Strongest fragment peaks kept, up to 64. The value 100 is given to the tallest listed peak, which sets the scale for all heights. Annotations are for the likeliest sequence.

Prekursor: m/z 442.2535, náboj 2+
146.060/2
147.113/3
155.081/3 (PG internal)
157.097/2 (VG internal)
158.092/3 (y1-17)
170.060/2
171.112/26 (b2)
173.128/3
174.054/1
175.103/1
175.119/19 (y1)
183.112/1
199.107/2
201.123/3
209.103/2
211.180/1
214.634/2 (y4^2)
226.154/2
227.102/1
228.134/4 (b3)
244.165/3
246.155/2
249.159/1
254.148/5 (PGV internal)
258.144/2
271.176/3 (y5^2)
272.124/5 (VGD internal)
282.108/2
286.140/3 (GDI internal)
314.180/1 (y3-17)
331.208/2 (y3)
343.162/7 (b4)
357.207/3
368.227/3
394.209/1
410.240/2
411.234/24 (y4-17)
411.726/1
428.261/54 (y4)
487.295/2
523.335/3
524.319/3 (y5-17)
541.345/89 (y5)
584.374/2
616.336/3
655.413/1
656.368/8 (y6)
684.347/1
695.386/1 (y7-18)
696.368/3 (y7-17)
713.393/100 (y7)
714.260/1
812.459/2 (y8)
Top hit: AVGDIPGVR (prob. 99%)
Precursor error: +0.1 ppm
Neutral mass: 882.492 Da
Specificity: one end was not made by the enzyme

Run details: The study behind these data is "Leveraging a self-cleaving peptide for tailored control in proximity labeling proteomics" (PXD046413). The sample originates from Homo sapiens. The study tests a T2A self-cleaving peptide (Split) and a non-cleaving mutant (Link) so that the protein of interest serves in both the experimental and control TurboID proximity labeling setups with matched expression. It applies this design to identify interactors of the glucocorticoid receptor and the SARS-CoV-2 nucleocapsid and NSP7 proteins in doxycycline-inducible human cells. Experimental condition: material: cells; extract: streptavidin pull-down of biotinylated proteins. Protease used: trypsin. Instrument used: Q Exactive HF. Fragment m/z values are singly charged equivalents where a charge could be assigned, and as recorded otherwise.